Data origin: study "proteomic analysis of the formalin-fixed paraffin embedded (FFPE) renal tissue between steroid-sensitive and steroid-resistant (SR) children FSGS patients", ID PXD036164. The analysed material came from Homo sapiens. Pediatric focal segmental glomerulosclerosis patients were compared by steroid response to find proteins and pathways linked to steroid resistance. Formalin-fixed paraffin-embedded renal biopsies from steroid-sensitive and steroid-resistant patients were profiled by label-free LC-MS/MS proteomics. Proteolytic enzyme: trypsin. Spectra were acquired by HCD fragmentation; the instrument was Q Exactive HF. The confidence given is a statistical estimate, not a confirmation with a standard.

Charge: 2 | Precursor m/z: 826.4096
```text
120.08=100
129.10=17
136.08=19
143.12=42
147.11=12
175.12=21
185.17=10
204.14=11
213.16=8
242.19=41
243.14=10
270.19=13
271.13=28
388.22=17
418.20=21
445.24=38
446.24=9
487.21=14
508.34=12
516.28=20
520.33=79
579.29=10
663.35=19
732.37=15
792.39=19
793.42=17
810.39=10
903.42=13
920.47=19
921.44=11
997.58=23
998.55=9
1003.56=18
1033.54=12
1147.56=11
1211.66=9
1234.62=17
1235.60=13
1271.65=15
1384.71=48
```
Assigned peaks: y1 +K at 147.11 | y2 +G at 204.14 | y4 +PS at 388.22 | y5 +G at 445.24 | y6 +A at 516.28 | y7 +F at 663.35 | y8 +E at 792.39 | y9 +Q at 920.47 | y10 +L at 1033.54 | y11 +N at 1147.56 | y12 +S at 1234.62 | b2 +[+27.9949]-EL at 271.13 | b3 +F at 418.20 | b6 +SNL at 732.37 | y1-H2O at 129.10 | y9-NH3 at 903.42 | b4-H2O at 487.21 | a2 at 243.14 | immonium F at 120.08
Likeliest peptide: [+27.9949]-ELFSNLQEFAGPSGK
Chance of being right: 85%
Also possible: none close
Molecular formula: C74H110N18O25
Precursor mass error: +9.5 ppm
Source protein: Thiol S-methyltransferase TMT1A (TMT1A, Q9H8H3)
Location: 57-71
Observed mass: 1650.805 Da